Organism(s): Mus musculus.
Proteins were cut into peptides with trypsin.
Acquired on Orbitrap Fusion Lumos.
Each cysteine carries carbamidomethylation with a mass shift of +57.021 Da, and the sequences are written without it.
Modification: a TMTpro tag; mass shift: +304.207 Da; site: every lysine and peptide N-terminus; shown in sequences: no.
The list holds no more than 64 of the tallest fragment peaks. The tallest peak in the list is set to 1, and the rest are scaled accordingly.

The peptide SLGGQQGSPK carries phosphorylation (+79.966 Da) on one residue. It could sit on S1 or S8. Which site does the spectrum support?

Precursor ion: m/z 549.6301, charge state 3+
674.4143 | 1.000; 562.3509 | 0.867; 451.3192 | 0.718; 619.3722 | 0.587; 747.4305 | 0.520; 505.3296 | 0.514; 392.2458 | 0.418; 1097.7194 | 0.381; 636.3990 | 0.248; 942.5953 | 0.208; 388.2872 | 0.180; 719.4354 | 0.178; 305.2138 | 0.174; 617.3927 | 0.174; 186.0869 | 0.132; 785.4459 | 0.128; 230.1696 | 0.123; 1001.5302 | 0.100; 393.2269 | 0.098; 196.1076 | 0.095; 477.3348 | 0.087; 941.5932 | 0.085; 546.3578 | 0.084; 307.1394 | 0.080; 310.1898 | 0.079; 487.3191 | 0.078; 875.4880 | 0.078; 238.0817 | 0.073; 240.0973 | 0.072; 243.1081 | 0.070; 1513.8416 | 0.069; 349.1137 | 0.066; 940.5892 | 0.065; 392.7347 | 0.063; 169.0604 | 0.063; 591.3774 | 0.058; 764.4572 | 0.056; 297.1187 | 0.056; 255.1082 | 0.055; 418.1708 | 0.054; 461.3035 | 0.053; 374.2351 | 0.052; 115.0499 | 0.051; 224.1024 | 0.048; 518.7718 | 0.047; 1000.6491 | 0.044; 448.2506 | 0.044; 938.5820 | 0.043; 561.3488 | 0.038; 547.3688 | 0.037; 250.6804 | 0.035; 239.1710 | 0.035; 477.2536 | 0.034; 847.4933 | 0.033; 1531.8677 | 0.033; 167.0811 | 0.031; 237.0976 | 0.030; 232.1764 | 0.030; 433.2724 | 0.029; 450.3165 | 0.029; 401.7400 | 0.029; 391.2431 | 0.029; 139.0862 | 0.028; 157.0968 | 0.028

The modification is assigned to S8: SLGGQQGS(ph)PK. b3 at 562.3509, b4 at 619.3722 and b5 at 747.4305: consistent with S8, not with S1.

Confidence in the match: near certain
Matched peaks:
- 451.3192: y1
- 392.2458: b1
- 505.3296: b2
- 562.3509: b3
- 619.3722: b4
- 747.4305: b5
- 875.4880: b6
- 617.3927: y3-98
- 674.4143: y4-98
- 401.7400: y5-98^2
- 487.3191: b2-18
- 1001.5302: b8-98
- 477.3348: a2
- 591.3774: a4
- 719.4354: a5
- 847.4933: a6
- 115.0499: internal-GG
- 186.0869: internal-GQ
- 243.1081: internal-GGQ
- 305.2138: cleaved tag